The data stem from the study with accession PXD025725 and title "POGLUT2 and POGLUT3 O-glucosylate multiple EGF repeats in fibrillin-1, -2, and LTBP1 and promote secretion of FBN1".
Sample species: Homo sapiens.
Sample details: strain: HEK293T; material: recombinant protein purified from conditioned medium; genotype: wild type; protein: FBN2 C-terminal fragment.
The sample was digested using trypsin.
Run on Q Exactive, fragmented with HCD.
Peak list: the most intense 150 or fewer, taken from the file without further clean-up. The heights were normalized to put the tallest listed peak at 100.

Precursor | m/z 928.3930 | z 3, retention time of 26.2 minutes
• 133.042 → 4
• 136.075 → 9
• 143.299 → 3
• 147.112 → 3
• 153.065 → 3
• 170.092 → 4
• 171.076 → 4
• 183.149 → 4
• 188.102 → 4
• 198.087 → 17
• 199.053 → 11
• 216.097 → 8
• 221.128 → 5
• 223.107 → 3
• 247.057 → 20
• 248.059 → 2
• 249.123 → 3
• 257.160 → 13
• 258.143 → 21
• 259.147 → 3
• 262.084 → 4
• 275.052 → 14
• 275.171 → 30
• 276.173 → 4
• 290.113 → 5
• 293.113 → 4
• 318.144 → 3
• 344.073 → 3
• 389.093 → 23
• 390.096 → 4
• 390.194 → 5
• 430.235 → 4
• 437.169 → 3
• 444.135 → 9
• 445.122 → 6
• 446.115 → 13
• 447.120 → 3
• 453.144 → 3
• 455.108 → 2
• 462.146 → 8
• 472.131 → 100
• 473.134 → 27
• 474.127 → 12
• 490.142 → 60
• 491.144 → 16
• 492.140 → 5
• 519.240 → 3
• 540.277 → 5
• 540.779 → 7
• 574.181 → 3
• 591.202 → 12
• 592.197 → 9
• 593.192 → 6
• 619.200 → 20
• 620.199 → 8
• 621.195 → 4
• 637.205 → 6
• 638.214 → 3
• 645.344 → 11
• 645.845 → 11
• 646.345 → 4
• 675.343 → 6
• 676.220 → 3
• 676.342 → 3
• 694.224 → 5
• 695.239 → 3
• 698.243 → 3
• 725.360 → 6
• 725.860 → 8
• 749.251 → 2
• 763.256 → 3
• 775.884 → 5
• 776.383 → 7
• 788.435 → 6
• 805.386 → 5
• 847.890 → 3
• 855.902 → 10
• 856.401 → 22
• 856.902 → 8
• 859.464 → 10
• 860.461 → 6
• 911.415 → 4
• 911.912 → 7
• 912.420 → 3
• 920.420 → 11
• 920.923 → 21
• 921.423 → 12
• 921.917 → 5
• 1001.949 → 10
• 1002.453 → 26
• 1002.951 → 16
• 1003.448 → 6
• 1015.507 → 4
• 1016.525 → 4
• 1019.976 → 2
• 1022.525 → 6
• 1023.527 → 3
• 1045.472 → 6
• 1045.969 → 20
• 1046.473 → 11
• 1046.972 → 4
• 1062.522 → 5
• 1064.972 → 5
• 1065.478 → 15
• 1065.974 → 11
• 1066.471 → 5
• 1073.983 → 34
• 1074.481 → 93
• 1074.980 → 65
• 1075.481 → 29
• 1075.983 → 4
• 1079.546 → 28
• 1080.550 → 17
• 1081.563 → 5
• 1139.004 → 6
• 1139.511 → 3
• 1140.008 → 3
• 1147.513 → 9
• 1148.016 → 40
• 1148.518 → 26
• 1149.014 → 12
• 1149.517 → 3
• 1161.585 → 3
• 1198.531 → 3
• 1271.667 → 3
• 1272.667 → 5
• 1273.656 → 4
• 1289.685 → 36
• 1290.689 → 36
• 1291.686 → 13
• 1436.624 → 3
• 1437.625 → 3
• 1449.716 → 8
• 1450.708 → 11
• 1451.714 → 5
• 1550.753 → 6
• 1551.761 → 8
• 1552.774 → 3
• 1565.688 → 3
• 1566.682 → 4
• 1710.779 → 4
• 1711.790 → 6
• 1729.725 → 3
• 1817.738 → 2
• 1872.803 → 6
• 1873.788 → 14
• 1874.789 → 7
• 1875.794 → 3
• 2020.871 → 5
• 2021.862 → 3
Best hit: C[Pyro-carbamidomethyl]MNTFGSYEC[Carbamidomethyl]TC[Carbamidomethyl]PIGYALREDQK, medium
Neutral mass: 2782.157 Da
Ion assignments: 133.042 [imm(C(cam))], 136.075 [imm(Y)], 147.112 [y1], 188.102 [internal-NT-CO], 198.087 [internal-NT-H2O], 216.097 [internal-NT], 221.128 [internal-TF-CO], 247.057 [a2], 248.059 [a2 M+1], 249.123 [internal-TF], 257.160 [y2-H2O], 258.143 [y2-NH3], 259.147 [y2-NH3 M+1], 262.084 [internal-C[Carbamidomethyl]T], 275.052 [b2], 275.171 [y2], 276.173 [y2 M+1], 293.113 [internal-YE], 389.093 [b3], 390.096 [b3 M+1], 390.194 [y3], 430.235 [y7²⁺], 437.169 [internal-GSYE], 453.144 [internal-YEC[Carbamidomethyl]], 462.146 [a4], 472.131 [b4-H2O], 473.134 [b4-H2O M+1], 490.142 [b4], 491.144 [b4 M+1], 519.240 [y4], 540.277 [y9²⁺], 540.779 [y9²⁺ M+1], 619.200 [b5-H2O], 620.199 [b5-H2O M+1], 637.205 [b5], 638.214 [b5 M+1], 645.344 [y11²⁺], 645.845 [y11²⁺ M+1], 646.345 [y11²⁺ M+2], 675.343 [y5], 676.220 [b6-H2O], 676.342 [y5 M+1], 694.224 [b6], 725.360 [y12²⁺], 725.860 [y12²⁺ M+1], 763.256 [b7-H2O], 775.884 [y13²⁺], 776.383 [y13²⁺ M+1], 788.435 [y6], 855.902 [y14²⁺], 859.464 [y7], 860.461 [y7 M+1], 911.415 [y15-H2O²⁺], 911.912 [y15-NH3²⁺], 912.420 [y15-NH3²⁺ M+1], 920.420 [y15²⁺], 920.923 [y15²⁺ M+1], 921.423 [y15²⁺ M+2], 921.917 [y15²⁺ M+3], 1001.949 [y16²⁺], 1022.525 [y8], 1023.527 [y8 M+1], 1045.472 [y17²⁺], 1062.522 [y9-NH3], 1064.972 [y18-H2O²⁺], 1065.478 [y18-NH3²⁺], 1065.974 [y18-NH3²⁺ M+1], 1066.471 [y18-NH3²⁺ M+2], 1073.983 [y18²⁺], 1079.546 [y9], 1080.550 [y9 M+1], 1139.004 [y19-NH3²⁺], 1139.511 [y19-NH3²⁺ M+1], 1140.008 [y19-NH3²⁺ M+2], 1147.513 [y19²⁺], 1271.667 [y11-H2O], 1272.667 [y11-NH3], 1289.685 [y11], 1290.689 [y11 M+1], 1291.686 [y11 M+2], 1449.716 [y12], 1450.708 [y12 M+1], 1451.714 [y12 M+2], 1550.753 [y13], 1551.761 [y13 M+1], 1552.774 [y13 M+2], 1710.779 [y14], 1711.790 [y14 M+1]